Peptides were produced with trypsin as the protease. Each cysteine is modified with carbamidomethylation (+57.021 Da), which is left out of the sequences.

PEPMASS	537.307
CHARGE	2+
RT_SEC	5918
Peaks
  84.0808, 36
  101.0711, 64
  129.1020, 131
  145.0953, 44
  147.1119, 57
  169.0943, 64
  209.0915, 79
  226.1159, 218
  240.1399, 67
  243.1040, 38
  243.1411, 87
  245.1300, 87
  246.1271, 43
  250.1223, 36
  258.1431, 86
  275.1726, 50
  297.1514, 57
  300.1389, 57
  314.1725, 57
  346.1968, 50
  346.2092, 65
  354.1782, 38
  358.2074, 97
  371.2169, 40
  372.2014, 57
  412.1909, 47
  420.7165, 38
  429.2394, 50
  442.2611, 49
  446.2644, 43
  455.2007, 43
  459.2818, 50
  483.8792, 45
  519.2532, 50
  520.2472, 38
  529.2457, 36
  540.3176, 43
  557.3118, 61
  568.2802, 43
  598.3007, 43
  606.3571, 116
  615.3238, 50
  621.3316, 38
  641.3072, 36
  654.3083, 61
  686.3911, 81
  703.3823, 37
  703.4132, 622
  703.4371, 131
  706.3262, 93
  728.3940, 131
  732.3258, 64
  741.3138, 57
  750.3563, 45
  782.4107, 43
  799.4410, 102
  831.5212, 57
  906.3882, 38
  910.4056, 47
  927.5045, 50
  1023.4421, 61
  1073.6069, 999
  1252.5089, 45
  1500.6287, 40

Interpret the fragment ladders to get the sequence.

Precursor m/z 537.307 at 2+ works out to 1072.599 Da neutral mass.

y-ion ladder, read starting at the C-terminus, from H2O plus a proton (19.018):
y1 147.1119: +128.0941 = K
y2 275.1726: +128.0607 = Q
y3 346.2092: +71.0366 = A
y5 606.3571: +260.1479 = a gap that fits F + L/I (order open)
y6 703.4132: +97.0561 = P
y7 831.5212: +128.1080 = K
Gap between the last y ion and the whole peptide (MH+): 242.09 = a gap that fits N + Q (order open)

Here is the b series, read from the N-terminus and starting from a proton (1.007):
b? 243.1040: +242.0967 = a gap that fits N + Q (order open)
b? 615.3238: +372.2198 = a gap of unknown composition
b? 799.4410: +184.1172 = a gap that fits A + L/I (order open)
b? 927.5045: +128.0635 = Q
MH+ less water exceeds the last b ion by 128.09, corresponding to K

Joining the ladders at b 615.3238 and y 606.3571: 147.07 = F
Joining the ladders at b 615.3238 and y 346.2092: 113.08 = L/I

From these steps alone: [gap 242.0967]KPFLAQK. I and L are not distinguished.

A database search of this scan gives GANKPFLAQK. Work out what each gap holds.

GAN weighs 242.102, for the gap of 242.0967.
Total: 1072.603 Da calculated, 1072.599 Da from the precursor.

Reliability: 99%
Ions assigned:
147.1119 → y1
275.1726 → y2
346.2092 → y3
606.3571 → y5
703.4132 → y6
831.5212 → y7
243.1040 → b3
615.3238 → b6
799.4410 → b8
927.5045 → b9
129.1020 → y1-H2O
258.1431 → y2-NH3
442.2611 → y4-NH3
686.3911 → y6-NH3
354.1782 → b4-NH3
226.1159 → b5-NH3++
598.3007 → b6-NH3
782.4107 → b8-NH3
101.0711 → a2
1073.6069 → prec
557.3118 → internal PFLAQ
84.0808 → imm. K-NH3